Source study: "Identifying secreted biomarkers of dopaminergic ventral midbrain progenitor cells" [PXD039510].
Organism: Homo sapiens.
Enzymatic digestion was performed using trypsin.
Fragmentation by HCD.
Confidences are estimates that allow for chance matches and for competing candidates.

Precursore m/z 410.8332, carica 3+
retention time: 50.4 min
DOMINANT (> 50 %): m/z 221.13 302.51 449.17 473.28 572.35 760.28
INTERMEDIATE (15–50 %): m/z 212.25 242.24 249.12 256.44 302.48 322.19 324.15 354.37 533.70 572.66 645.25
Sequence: FWHDTC[Cysteinyl]FR
Match confidence: 0.85
Runners-up: something unlisted 0.15
Molecular formula: C55H71N15O14S2
Precursor error: +2.5 ppm
Explained intensity: 33%
From protein: Four and a half LIM domains protein 1 (FHL1, Q13642)
Position in protein: 60-67
Species: Homo sapiens
Assigned peaks: 760.28 (y5) | 449.17 (y6++) | 533.70 (y7-NH3++) | 645.25 (y4) | 322.19 (y2)